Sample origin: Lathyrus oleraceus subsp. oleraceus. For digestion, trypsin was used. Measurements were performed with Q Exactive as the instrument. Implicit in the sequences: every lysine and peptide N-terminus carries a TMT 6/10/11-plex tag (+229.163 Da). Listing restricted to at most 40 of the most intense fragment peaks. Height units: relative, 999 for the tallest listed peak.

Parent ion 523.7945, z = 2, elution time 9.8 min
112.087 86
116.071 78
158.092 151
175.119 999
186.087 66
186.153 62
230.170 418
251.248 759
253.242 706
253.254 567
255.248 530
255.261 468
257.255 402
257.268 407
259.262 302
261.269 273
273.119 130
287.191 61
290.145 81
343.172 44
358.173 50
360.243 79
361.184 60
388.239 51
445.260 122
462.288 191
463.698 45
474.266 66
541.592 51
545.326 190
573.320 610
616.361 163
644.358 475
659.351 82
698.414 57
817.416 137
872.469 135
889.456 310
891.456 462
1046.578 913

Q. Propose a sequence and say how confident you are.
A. GTGQAIDR, almost certain

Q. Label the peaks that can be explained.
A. y1 = 175.119; y2 = 290.145; y4 = 474.266; y6 = 659.351; b1 = 287.191; b2 = 388.239; b3 = 445.260; b4 = 573.320; b5 = 644.358; b7 = 872.469; y1-NH3 = 158.092; y2-NH3 = 273.119; a2 = 360.243; a4 = 545.326; a5 = 616.361; prec = 1046.578; TGQA internal = 358.173; R-NH3 immonium = 112.087; intact tag = 230.170

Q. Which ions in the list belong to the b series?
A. b1, b2, b3, b4, b5 and b7.

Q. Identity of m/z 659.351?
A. At m/z 659.351: y6, corresponding to the last 6 residues (GQAIDR), charge 1+.

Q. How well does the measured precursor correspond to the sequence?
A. Theory gives m/z 523.7932; the error is then +2.4 ppm.